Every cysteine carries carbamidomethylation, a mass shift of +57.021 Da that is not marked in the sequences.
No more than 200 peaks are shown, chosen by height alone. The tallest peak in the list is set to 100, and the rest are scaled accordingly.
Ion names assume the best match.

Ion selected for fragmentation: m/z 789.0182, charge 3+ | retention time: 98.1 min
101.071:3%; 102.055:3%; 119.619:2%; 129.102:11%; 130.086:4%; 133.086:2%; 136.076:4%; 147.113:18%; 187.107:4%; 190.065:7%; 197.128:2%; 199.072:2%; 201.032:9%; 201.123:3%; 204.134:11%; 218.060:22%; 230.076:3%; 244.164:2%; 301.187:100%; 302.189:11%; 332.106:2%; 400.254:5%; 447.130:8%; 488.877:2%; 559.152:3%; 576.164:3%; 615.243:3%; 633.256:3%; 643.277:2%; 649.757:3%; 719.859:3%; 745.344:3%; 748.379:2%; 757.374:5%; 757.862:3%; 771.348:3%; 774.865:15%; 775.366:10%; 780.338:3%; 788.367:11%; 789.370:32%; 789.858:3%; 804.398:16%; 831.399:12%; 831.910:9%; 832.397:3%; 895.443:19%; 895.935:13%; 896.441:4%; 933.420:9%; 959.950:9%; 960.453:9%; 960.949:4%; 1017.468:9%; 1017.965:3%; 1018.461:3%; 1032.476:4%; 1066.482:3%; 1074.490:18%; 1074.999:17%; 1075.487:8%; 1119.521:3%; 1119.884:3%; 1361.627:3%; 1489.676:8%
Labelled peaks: 102.055 E immonium; 129.102 y(1)-H2O; 130.086 y(1)-NH3; 147.113 y(1); 187.107 y(2)-NH3; 190.065 a(2); 197.128 VP internal; 204.134 y(2); 218.060 b(2); 230.076 ND internal; 301.187 y(3); 302.189 y(3) iso1; 332.106 b(3); 400.254 y(4); 447.130 b(4); 559.152 b(5)-NH3; 576.164 b(5); 615.243 b(12)-NH3^2; 774.865 y(15)^2; 775.366 y(15)^2 iso1; 804.398 y(8); 831.399 y(16)^2; 895.443 y(18)^2; 933.420 y(9); 959.950 y(19)^2; 960.453 y(19)^2 iso1; 960.949 y(19)^2 iso2; 1017.468 y(20)^2; 1017.965 y(20)^2 iso1; 1018.461 y(20)^2 iso2; 1074.490 y(21)^2; 1074.999 y(21)^2 iso1; 1119.521 y(11)
Possible peptides: {"GCNDEGALGRDTSVEGSEMVPGK": "very strong, 99%"}
Modified residues: only the fixed ones
Cleavages seen: 13 of 22
Organism: Homo sapiens
Precursor neutral mass: 2364.033 Da
Order not shown by the fragments: G1-C2, G6-A7, G9-T12, S13-V14, G16-M19

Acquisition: The sample was sourced from Homo sapiens. Recorded for this sample: material: colorectal tissue, microdissected cells (FFPE); clinical group: cancer. The method of fragmentation was HCD.